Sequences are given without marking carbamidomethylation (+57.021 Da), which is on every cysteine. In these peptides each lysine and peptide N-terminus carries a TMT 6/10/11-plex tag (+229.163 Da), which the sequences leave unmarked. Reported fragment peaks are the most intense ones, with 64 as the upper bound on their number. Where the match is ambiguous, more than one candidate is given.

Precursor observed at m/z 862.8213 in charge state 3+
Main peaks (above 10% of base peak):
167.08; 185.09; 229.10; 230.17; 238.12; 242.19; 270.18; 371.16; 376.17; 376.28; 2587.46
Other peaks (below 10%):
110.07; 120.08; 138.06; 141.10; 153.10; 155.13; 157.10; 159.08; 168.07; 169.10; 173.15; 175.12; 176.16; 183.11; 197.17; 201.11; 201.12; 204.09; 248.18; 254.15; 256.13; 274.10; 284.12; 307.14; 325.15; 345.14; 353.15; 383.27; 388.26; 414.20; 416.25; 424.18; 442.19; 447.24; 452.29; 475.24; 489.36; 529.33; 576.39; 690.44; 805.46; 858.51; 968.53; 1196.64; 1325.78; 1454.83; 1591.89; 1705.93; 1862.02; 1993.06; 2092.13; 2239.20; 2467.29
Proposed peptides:
  QGLKSPQESLSDLGAIESLR - weak
Fragment annotation:
* 175.12 = y1
* 230.17 = tag ion
* 858.51 = y8

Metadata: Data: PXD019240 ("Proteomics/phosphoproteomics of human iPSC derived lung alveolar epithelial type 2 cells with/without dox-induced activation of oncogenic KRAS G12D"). The biological source of the sample is Homo sapiens. The protein sample was treated with trypsin for digestion. Instrument used: Q Exactive HF-X. Fragment m/z values are singly charged equivalents where a charge could be assigned, and as recorded otherwise.